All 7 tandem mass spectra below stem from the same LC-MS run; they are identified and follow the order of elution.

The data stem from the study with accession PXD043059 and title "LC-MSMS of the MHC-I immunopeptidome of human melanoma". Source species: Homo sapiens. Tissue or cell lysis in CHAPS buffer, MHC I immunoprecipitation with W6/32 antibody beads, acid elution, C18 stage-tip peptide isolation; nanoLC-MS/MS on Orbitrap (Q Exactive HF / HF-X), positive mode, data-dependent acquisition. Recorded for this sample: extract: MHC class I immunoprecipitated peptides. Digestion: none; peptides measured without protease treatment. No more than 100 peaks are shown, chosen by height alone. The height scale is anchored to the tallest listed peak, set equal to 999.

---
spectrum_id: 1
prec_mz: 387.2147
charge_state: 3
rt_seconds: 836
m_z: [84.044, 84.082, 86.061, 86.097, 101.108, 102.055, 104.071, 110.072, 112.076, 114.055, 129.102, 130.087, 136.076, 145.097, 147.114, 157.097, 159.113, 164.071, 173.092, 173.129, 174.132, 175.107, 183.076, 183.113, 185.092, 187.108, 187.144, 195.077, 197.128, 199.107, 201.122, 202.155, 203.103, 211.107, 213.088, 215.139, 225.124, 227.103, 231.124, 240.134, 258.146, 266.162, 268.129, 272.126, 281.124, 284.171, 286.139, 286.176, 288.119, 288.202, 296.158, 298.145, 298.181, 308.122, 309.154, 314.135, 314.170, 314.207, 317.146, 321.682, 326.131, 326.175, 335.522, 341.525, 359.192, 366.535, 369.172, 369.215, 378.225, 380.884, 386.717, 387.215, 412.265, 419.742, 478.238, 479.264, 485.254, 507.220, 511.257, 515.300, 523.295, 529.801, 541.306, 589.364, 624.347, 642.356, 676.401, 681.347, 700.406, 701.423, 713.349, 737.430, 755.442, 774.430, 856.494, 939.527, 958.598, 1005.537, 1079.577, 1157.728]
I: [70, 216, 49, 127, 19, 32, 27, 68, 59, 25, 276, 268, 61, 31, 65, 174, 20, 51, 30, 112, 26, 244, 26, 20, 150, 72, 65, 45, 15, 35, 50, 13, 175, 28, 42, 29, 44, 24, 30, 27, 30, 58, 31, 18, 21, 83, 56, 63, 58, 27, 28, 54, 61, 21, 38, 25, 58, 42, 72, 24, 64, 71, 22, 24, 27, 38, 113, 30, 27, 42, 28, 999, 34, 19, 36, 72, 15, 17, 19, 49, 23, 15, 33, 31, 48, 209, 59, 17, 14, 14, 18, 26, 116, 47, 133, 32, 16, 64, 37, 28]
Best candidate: TTTTITEKHK (confidence 99%)
Modified residues: none; Intensity explained: 58%; Bond coverage: 9 of 9; Protein: Ankyrin-2 (ANK2, Q01484); Measured neutral mass: 1158.622 Da
Peaks accounted for:
immonium E-H2O 84.044
immonium K-NH3 84.082
immonium L/I 86.097
immonium K 101.108
immonium E 102.055
immonium H 110.072
y1-H2O+ 129.102
y1-NH3+ 130.087
y1+ 147.114
a2+ 175.107
b2-H2O+ 185.092
b2+ 203.103
y2-H2O+ 266.162
y2+ 284.171
b3-H2O+ 286.139
y5++ 321.682
TEK internal 359.192
y6-H2O++ 369.215
y6++ 378.225
precursor+++ 387.215
y3+ 412.265
y7-H2O++ 419.742
y8++ 479.264
y4-H2O+ 523.295
y9++ 529.801
y4+ 541.306
y5-H2O+ 624.347
y5+ 642.356
y6-H2O+ 737.430
y6+ 755.442
y7+ 856.494
y8-H2O+ 939.527

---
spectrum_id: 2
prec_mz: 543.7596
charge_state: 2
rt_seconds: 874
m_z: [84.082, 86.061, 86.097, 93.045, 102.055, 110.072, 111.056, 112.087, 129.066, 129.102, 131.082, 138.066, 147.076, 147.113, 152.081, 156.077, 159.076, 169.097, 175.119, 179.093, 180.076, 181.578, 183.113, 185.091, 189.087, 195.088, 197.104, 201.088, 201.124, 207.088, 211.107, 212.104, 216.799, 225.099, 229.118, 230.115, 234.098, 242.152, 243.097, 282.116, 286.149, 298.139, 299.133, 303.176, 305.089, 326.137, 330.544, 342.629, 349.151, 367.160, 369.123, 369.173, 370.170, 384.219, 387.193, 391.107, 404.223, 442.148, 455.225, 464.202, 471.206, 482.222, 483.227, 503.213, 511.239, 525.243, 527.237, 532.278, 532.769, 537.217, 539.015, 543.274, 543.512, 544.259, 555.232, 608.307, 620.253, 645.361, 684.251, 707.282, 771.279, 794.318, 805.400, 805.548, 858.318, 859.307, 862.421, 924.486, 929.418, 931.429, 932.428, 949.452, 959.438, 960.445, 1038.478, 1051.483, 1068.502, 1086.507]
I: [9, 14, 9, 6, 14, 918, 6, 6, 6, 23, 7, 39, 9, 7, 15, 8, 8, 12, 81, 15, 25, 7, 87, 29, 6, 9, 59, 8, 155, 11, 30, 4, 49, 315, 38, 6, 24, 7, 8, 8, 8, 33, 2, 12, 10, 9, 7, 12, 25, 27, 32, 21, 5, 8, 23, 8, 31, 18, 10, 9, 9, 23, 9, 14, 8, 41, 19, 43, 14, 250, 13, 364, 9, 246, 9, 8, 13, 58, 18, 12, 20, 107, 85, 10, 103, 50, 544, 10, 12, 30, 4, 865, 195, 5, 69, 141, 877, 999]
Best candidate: HSGCAVNKDR (confidence 99%)
Modified residues: none; Intensity explained: 51%; Bond coverage: 5 of 9; Protein: Mitochondrial inner membrane protease ATP23 homolog (ATP23, Q9Y6H3); Measured neutral mass: 1085.505 Da
Peaks accounted for:
immonium K-NH3 84.082
immonium H 110.072
immonium R-NH3 112.087
y1+ 175.119
a2+ 197.104
b2-H2O+ 207.088
b2+ 225.099
b3+ 282.116
b7-H2O++ 326.137
a6+ 527.237
b6+ 555.232
y7+ 805.400
y8+ 862.421
y9+ 949.452
precursor+ 1086.507

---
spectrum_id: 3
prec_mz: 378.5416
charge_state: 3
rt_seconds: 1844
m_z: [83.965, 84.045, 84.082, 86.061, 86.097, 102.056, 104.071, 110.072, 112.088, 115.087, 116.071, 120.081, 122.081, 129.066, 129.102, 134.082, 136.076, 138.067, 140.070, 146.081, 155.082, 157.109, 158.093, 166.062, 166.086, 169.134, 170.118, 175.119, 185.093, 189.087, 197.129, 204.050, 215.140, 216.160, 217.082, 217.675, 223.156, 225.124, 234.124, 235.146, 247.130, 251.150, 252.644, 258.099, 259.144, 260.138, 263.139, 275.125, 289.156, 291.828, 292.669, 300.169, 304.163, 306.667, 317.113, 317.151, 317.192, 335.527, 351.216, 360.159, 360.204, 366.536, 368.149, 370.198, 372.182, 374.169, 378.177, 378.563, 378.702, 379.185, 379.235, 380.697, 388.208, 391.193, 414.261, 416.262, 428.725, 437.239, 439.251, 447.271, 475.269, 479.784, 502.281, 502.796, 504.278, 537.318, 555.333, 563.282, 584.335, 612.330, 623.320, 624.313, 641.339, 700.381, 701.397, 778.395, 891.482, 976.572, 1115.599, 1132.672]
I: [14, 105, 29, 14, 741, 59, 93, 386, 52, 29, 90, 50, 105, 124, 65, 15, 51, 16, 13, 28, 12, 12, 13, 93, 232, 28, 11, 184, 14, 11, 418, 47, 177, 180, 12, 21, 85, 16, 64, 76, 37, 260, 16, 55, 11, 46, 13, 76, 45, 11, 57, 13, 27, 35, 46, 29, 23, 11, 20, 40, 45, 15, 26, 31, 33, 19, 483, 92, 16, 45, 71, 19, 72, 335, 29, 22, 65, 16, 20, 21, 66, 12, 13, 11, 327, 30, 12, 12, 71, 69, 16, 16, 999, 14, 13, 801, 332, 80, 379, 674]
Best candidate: EILHHLSER (confidence 99%)
Modified residues: none; Intensity explained: 54%; Bond coverage: 8 of 8; Protein: HAUS augmin-like complex subunit 1 (HAUS1, Q96CS2); Measured neutral mass: 1132.603 Da
Peaks accounted for:
immonium E-H2O 84.045
immonium L/I 86.097
a1+ 102.056
immonium H 110.072
immonium R-NH3 112.088
y1-H2O+ 157.109
y1-NH3+ 158.093
y1+ 175.119
SE-CO internal 189.087
a2+ 215.140
SE internal 217.082
LH-CO internal 223.156
b2-H2O+ 225.124
HH-CO internal 247.130
LH internal 251.150
y4++ 252.644
y6+++ 260.138
HH internal 275.125
y2+ 304.163
b5-H2O++ 306.667
y8+++ 335.527
y3-NH3+ 374.169
y6-H2O++ 380.697
LHH internal 388.208
y3+ 391.193
y7-H2O++ 437.239
b4-H2O+ 475.269
y4+ 504.278
b5-H2O+ 612.330
y5-H2O+ 623.320
y5-NH3+ 624.313
y5+ 641.339
y6+ 778.395
y7+ 891.482

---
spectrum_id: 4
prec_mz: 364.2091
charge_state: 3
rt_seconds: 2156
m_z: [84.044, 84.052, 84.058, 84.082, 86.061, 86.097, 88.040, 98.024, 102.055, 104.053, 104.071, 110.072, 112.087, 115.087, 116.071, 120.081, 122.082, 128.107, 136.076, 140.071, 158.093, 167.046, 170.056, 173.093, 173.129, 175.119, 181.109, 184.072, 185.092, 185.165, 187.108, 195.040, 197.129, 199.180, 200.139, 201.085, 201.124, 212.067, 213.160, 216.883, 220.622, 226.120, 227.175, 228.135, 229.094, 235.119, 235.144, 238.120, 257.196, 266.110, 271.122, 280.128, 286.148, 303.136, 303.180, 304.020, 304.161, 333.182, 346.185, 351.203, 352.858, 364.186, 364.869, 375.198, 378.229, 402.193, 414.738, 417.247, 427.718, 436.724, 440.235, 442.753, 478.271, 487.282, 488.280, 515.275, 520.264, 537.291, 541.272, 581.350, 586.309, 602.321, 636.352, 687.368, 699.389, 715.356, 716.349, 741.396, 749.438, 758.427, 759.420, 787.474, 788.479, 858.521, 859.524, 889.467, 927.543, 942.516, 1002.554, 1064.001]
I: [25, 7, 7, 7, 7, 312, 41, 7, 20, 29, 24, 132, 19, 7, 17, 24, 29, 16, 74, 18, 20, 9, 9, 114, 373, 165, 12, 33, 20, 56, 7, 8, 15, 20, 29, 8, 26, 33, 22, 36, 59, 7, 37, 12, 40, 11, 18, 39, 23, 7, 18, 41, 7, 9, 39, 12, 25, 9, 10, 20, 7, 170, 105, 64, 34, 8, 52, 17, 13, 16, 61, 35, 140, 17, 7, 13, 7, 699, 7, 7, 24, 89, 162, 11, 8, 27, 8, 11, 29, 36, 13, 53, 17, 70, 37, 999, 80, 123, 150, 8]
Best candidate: NNILVPHQR (confidence 99%)
Modified residues: none; Intensity explained: 32%; Bond coverage: 7 of 8; Measured neutral mass: 1089.605 Da
Peaks accounted for:
immonium Q-NH3 84.044
immonium L/I 86.097
immonium H 110.072
immonium R-NH3 112.087
y1-NH3+ 158.093
y1+ 175.119
b2-NH3+ 212.067
y3++ 220.622
b2+ 229.094
y2-NH3+ 286.148
y2+ 303.180
y3+ 440.235
y4-NH3+ 520.264
y4+ 537.291
y5+ 636.352
y6+ 749.438

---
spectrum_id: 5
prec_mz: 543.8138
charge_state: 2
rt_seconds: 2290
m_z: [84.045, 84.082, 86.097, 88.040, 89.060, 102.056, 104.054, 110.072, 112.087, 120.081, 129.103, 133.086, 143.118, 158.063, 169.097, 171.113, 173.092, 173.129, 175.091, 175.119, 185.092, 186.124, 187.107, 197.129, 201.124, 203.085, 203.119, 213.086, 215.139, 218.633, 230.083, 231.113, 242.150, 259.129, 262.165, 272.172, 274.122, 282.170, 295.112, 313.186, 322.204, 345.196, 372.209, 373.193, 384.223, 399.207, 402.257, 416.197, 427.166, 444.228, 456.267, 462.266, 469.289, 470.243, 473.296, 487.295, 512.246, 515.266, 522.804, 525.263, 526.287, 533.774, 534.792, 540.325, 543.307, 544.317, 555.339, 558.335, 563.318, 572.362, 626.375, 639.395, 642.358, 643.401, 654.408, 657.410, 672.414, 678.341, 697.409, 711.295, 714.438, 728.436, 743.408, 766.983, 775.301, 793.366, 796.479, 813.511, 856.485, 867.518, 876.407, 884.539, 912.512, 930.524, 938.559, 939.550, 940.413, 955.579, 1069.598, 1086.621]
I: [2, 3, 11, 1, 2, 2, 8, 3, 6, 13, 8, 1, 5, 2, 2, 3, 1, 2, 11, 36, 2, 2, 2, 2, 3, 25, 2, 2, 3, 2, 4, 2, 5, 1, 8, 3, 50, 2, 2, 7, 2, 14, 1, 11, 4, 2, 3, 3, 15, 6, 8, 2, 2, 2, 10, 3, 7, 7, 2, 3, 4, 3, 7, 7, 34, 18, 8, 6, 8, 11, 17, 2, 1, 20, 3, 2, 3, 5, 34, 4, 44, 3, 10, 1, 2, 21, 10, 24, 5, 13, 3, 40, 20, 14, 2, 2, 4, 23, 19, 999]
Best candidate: MAAVAAVAARR (confidence 99%)
Modified residues: none; Intensity explained: 81%; Bond coverage: 9 of 10; Protein: Neutral alpha-glucosidase AB (GANAB, Q14697); Measured neutral mass: 1085.613 Da
Peaks accounted for:
immonium M 104.054
immonium R-NH3 112.087
a2+ 175.091
y1+ 175.119
b2+ 203.085
AAV internal 242.150
b3+ 274.122
AAVA internal 313.186
y6++ 322.204
a4+ 345.196
b4+ 373.193
y3+ 402.257
b5+ 444.228
y4-NH3+ 456.267
y4+ 473.296
b6+ 515.266
y5-NH3+ 555.339
y5+ 572.362
y6-NH3+ 626.375
y6+ 643.401
y7-NH3+ 697.409
y7+ 714.438
y8-NH3+ 796.479
y8+ 813.511
y9-NH3+ 867.518
y9+ 884.539
b10+ 912.512
y10-NH3+ 938.559
y10+ 955.579
precursor+ 1086.621

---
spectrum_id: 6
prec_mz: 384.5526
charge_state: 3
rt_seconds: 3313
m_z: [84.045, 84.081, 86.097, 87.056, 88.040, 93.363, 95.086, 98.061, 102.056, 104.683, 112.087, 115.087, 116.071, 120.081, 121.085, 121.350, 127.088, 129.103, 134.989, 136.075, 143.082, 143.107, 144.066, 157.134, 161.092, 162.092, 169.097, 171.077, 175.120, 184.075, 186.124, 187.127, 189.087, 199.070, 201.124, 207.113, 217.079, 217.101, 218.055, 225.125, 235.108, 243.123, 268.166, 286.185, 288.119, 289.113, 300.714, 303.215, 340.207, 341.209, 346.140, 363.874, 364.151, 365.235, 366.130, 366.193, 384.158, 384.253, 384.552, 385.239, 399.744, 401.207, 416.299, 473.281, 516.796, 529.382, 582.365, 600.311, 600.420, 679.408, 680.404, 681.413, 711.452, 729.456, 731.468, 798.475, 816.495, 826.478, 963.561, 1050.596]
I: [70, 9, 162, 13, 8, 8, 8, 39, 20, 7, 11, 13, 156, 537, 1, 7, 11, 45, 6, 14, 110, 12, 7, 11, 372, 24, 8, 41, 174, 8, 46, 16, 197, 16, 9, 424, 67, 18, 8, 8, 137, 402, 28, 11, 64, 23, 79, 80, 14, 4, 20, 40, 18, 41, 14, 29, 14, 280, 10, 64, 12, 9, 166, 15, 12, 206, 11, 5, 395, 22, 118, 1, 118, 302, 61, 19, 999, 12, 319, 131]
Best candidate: TSFSEALLKR (confidence 99%)
Modified residues: none; Intensity explained: 73%; Bond coverage: 9 of 9; Protein: Interleukin enhancer-binding factor 2 (ILF2, Q12905); Measured neutral mass: 1150.636 Da
Peaks accounted for:
immonium E-H2O 84.045
immonium K-NH3 84.081
immonium L/I 86.097
immonium E 102.056
immonium R-NH3 112.087
immonium F 120.081
immonium F 13C 121.085
a2+ 161.092
b2-H2O+ 171.077
y1+ 175.120
b2+ 189.087
SF-CO internal 207.113
SF internal 235.108
y2-NH3+ 286.185
SEA internal 288.119
y5++ 300.714
y2+ 303.215
FSE-H2O internal 346.140
FSE internal 364.151
y6++ 365.235
precursor+++ 384.552
y7-H2O++ 399.744
y3+ 416.299
y8-H2O++ 473.281
y9-H2O++ 516.796
y4+ 529.382
y5+ 600.420
y6-H2O+ 711.452
y6+ 729.456
y7+ 816.495
y8+ 963.561
y9+ 1050.596

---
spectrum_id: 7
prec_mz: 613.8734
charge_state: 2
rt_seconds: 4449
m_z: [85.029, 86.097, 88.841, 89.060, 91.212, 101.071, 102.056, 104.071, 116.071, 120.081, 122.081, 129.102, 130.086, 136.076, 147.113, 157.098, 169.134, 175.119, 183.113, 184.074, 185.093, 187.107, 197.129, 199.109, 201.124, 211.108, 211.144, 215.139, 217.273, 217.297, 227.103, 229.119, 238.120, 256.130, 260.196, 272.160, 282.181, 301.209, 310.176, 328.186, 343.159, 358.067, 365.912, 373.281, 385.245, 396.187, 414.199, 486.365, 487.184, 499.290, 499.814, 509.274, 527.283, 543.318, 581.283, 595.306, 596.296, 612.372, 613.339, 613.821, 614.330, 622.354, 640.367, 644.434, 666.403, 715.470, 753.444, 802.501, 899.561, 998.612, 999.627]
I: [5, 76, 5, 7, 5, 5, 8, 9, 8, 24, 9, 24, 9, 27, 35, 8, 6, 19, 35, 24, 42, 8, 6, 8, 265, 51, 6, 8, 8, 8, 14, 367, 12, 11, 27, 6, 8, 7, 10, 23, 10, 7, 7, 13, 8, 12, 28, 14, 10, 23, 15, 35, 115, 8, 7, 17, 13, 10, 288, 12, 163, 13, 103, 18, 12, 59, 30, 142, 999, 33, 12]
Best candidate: EVVPSASALIIK (confidence 99%)
Modified residues: none; Intensity explained: 70%; Bond coverage: 9 of 11; Protein: Large ribosomal subunit protein uL11 (RPL12, P30050); Measured neutral mass: 1225.732 Da
Peaks accounted for:
immonium L/I 86.097
a1+ 102.056
y1-H2O+ 129.102
y1-NH3+ 130.086
y1+ 147.113
PS-CO internal 157.098
VP-CO internal 169.134
PS internal 185.093
VP internal 197.129
a2+ 201.124
b2-H2O+ 211.108
b2+ 229.119
PSA-H2O internal 238.120
PSA internal 256.130
y2+ 260.196
SAL internal 272.160
b3-H2O+ 310.176
b3+ 328.186
PSAS internal 343.159
y3+ 373.281
SALI internal 385.245
PSASA internal 414.199
y4+ 486.365
y10++ 499.814
PSASAL internal 527.283
y6+ 644.434
y7+ 715.470
y8+ 802.501
y9+ 899.561
y10+ 998.612